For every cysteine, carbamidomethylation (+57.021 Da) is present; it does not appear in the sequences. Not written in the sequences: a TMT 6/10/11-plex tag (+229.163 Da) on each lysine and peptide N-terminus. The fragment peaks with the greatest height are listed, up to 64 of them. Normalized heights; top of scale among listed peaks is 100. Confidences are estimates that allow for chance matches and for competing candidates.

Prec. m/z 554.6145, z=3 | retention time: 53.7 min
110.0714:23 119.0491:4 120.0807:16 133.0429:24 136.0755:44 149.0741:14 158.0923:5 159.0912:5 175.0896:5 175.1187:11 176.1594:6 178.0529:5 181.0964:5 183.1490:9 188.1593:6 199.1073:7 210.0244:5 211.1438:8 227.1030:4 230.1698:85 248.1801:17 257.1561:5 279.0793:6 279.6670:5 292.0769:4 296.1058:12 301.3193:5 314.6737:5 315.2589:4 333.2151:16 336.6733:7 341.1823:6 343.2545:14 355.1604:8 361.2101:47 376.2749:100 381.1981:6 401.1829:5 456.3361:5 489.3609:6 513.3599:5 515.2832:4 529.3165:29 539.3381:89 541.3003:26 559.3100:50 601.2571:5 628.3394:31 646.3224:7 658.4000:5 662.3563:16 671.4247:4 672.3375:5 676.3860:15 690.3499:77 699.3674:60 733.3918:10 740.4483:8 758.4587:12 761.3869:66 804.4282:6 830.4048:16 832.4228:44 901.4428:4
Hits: {"MPTMAAMCYK": "99%"}
Modified residues: only the fixed ones; Theoretical neutral mass: 1660.8215 Da; Precursor error: +0.1 ppm; Share of listed intensity explained: 69%; Backbone bonds with an ion: 8 of 9
Interpreted peaks:
C(cam) immonium 133.0429
Y immonium 136.0755
int(PT-H2O) 181.0964
int(PT) 199.1073
whole tag 230.1698
int(MC) 292.0769
a(1)+ 333.2151
b(1)+ 361.2101
y(1)+ 376.2749
int(PTMA) 401.1829
y(2)+ 539.3381
b(3)-H2O+ 541.3003
b(3)+ 559.3100
a(4)+ 662.3563
b(4)-H2O+ 672.3375
b(4)+ 690.3499
y(3)+ 699.3674
a(5)+ 733.3918
b(5)+ 761.3869
a(6)+ 804.4282
y(4)+ 830.4048
b(6)+ 832.4228
y(5)+ 901.4428

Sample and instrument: The protease here was trypsin.